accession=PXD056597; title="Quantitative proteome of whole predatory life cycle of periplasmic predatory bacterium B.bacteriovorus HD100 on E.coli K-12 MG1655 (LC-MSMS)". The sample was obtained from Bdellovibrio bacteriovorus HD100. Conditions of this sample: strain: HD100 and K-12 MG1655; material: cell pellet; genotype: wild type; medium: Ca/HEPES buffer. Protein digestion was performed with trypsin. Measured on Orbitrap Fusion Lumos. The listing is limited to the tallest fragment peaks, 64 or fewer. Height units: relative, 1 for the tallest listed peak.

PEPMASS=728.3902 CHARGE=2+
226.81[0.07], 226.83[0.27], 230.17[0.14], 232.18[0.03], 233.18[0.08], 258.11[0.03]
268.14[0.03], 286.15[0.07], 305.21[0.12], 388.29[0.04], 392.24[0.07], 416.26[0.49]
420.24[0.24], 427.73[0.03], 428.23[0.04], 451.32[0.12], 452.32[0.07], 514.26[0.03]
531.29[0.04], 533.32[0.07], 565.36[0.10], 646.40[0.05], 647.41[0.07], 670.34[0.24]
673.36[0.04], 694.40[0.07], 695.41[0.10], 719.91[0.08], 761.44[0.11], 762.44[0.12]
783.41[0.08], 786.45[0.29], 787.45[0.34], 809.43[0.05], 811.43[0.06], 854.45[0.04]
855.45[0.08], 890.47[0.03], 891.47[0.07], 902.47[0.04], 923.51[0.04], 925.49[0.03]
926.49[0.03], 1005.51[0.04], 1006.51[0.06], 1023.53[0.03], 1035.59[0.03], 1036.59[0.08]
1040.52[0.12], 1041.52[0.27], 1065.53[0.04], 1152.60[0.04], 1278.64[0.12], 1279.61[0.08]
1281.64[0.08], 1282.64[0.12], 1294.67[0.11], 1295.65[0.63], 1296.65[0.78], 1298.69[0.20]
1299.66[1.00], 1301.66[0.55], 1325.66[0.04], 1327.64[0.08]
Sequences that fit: {"[TMTpro]-SYDIAADIQR": "99%"}
Precursor mass error: -2.2 ppm
Share of listed intensity explained: 22%
Cleavages seen: 7 of 9
From protein: Quinolinate synthase (nadA, Q6MH28)
Stretches of unproven order: Y2-D3, I8-Q9
Explained peaks: 286.15 = y(2)-17 | 305.21 = whole tag | 392.24 = b(1) | 416.26 = y(3) | 514.26 = y(4)-17 | 531.29 = y(4) | 670.34 = b(3) | 673.36 = y(6) | 783.41 = b(4) | 786.45 = y(7) | 854.45 = b(5) | 925.49 = b(6) | 926.49 = b(6)+i | 1040.52 = b(7) | 1281.64 = b(9) | 1282.64 = b(9)+i
Apparently also in the isolation window: [TMTpro]-DLLDENK[TMTpro] (2+), giving 451.32 = y(1) | 533.32 = b(2) | 565.36 = y(2) | 646.40 = b(3) | 694.40 = y(3) | 761.44 = b(4) | 809.43 = y(4) | 890.47 = b(5) | 1035.59 = y(6)